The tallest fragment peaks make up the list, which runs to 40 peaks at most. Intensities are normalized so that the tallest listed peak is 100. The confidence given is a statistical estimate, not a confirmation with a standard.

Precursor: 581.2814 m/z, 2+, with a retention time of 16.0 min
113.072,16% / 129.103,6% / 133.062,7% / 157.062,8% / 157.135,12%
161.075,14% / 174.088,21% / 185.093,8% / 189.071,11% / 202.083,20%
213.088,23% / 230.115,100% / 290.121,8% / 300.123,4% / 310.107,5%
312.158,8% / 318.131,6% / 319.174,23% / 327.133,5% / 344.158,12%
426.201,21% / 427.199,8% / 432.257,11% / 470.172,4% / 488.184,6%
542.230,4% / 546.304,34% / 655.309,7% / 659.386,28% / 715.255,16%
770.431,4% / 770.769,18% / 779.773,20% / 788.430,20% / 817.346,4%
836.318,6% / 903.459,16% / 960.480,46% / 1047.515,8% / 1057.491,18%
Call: NSGDELNIGSR (prob. 99%)
Mods: none
Chemical formula: C45H76N16O20
Bond coverage: 8 of 10
Protein: Flavorubredoxin (SAMN02745219_01640, A0A1M6G5M6)
Measured neutral mass: 1160.548 Da
Stretches of unproven order: G9-R11
Peak identities: y3 at 319.174, y4 at 432.257, y5 at 546.304, y6 at 659.386, y7 at 788.430, y8 at 903.459, y9 at 960.480, y10 at 1047.515, b2 at 202.083, a2 at 174.088

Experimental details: Sample from Desulfofundulus sp. TPOSR. Sample conditions: strain: TPOSR (DSM 110707); genome: GCF_011393055.1; material: cells; treatment: methanol (20 mM) as electron donor; time: mid-exponential phase. Protease for the digest: trypsin. Instrument: Orbitrap Exploris 480 (fragmentation by HCD).